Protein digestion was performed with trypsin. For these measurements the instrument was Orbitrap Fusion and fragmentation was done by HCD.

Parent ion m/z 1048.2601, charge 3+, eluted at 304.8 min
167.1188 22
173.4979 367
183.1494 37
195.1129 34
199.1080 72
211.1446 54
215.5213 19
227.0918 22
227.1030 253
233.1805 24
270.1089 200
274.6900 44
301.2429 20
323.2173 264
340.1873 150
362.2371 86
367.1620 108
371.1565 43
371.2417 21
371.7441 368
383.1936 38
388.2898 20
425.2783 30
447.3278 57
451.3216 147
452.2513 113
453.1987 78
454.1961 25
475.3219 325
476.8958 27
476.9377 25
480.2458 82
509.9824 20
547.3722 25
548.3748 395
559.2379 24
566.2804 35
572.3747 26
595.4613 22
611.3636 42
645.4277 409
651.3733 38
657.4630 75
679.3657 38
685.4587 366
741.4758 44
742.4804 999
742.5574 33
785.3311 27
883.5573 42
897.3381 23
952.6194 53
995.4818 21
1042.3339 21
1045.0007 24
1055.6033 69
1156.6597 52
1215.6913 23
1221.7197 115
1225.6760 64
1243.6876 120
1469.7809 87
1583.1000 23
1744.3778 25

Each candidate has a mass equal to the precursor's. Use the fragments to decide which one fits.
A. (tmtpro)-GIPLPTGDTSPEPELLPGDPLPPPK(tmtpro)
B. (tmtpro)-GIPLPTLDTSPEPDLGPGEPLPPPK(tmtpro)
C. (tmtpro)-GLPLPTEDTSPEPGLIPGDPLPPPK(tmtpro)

Pick A, (tmtpro)-GIPLPTGDTSPEPELLPGDPLPPPK(tmtpro). How many b and y ions does each candidate match? 19 for A, 13 for B and 15 for C.

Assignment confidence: 99%
Marked peaks: internal PP-CO at 167.1188 | internal IP-CO at 183.1494 | internal PP at 195.1129 | internal PT at 199.1080 | internal IP at 211.1446 | internal PE at 227.1030 | internal PGD at 270.1089 | y2++ at 274.6900 | y3++ at 323.2173 | internal PEL at 340.1873 | b1 at 362.2371 | internal PGDP at 367.1620 | internal PTGD at 371.1565 | y4++ at 371.7441 | internal LPGD at 383.1936 | a2 at 447.3278 | y1 at 451.3216 | internal PEPE at 453.1987 | b2 at 475.3219 | internal PGDPL at 480.2458 | y2 at 548.3748 | internal PTGDTS at 559.2379 | internal PEPEL at 566.2804 | b3 at 572.3747 | y9++ at 611.3636 | y3 at 645.4277 | a4 at 657.4630 | internal PEPELL at 679.3657 | b4 at 685.4587 | y4 at 742.4804 | b6 at 883.5573 | y6 at 952.6194 | b8 at 1055.6033 | b9 at 1156.6597 | a10 at 1215.6913 | y9 at 1221.7197 | b10-H2O at 1225.6760 | b10 at 1243.6876 | b12 at 1469.7809